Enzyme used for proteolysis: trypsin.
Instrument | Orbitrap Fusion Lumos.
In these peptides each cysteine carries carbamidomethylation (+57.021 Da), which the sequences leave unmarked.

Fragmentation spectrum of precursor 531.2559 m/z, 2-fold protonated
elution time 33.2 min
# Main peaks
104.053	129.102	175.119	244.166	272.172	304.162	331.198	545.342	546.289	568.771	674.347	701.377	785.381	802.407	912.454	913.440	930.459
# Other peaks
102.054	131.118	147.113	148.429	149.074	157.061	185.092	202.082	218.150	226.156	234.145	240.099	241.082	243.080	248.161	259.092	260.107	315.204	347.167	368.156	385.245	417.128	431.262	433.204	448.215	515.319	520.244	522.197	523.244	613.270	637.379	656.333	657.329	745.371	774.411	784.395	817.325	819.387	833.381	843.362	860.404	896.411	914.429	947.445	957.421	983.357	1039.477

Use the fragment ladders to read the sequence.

Precursor at m/z 531.2559 and 2+, hence neutral mass 1060.497 Da.

The y series goes from the C-terminus, and its starting value is water plus a proton (19.018):
y1 175.119: +156.101 = R
y2 304.162: +129.043 = E
y3 433.204: +129.042 = E
y4 546.289: +113.085 = L/I
y5 674.347: +128.058 = Q
y6 802.407: +128.060 = Q
y7 930.459: +128.052 = Q
Delta mass, final y ion to intact peptide (MH+): 131.05 = M

The matched sequence, MQQQLEER, has a theoretical mass of 1060.497 Da. The mass differences alone cannot distinguish L from I.

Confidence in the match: 99%
Interpreted peaks: y1 175.12; y2 304.16; y3 433.20; y4 546.29; y5 674.35; y6 802.41; y7 930.46; b2 260.11; y5-H2O 656.33; y6-H2O 784.40; y6-NH3 785.38; y7-H2O 912.45; y7-NH3 913.44; b2-NH3 243.08; immonium E 102.05; immonium M 104.05
Further peaks fit a co-eluting peptide: NSDDDAIPSK (2+, m/z 531.24): y1 147.11; b2 202.08; y2 234.15; y3 331.20; y5 515.32; y7 745.37; y8 860.40